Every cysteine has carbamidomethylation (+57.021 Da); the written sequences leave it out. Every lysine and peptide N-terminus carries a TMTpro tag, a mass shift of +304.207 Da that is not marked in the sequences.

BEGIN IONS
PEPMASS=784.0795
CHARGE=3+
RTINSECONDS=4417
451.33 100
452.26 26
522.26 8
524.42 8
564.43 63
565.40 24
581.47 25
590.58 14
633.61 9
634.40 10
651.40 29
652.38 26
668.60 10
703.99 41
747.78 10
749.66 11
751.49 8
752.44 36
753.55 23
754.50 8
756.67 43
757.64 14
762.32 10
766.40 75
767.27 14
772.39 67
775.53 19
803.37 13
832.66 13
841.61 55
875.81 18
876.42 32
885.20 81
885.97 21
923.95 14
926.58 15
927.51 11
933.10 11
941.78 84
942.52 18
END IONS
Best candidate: DASSSPASTASSASSTSLK (fairly high)
Modified residues: only the fixed ones
Molecular formula: C84[13C]14H166N22[15N]4O39
Backbone bonds with an ion: 7 of 18
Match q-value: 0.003
From protein: Transducin-like enhancer protein 1 (TLE1, Q04724)
Position in protein: 282-300
Organism: Homo sapiens
Order taken from the database: D1-P6, A7-A10, S11-A13, S15-T16
Peak labels: y1 (451.33); y1 isotope (452.26); y2 (564.43); y2 isotope (565.40); b10-H2O++ (581.47); b10++ (590.58); y3 (651.40); b13-H2O++ (703.99); y13++ (751.49); y4 or b5 (752.44); b14++ (756.67); b16-H2O++ (841.61); b17-H2O++ (885.20); y6 (926.58); y6 isotope (927.51)

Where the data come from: Sample origin: Homo sapiens. Cleaved with trypsin. The fragmentation method was CID, and the measurements were made on Q Exactive HF. Fragment tolerance: 0.5 m/z.